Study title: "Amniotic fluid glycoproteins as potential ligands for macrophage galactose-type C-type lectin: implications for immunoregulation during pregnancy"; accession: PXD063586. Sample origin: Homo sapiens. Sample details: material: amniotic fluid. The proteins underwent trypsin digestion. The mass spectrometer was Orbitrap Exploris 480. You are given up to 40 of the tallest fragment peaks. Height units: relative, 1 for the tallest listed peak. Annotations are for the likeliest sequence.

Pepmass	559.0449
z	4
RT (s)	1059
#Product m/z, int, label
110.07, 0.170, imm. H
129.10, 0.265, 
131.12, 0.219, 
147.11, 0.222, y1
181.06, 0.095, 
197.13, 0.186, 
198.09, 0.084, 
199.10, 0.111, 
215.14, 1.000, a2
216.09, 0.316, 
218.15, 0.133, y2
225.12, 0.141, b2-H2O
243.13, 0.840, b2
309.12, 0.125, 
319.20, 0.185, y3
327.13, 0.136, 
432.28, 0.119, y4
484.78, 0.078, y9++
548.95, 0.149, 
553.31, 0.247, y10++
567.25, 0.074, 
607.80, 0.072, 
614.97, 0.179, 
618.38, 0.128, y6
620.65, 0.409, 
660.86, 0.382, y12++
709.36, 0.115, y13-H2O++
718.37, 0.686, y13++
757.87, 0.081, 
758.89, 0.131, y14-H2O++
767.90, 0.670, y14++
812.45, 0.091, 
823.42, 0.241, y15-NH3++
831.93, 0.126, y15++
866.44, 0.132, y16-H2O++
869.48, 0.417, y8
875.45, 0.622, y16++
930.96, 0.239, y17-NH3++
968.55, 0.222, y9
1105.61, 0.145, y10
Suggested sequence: LEIQSQVDSQHVGH(+57.02)SVLTAK, moderate, 75%; else something else, very weak, 25%
Precursor neutral mass: 2232.150 Da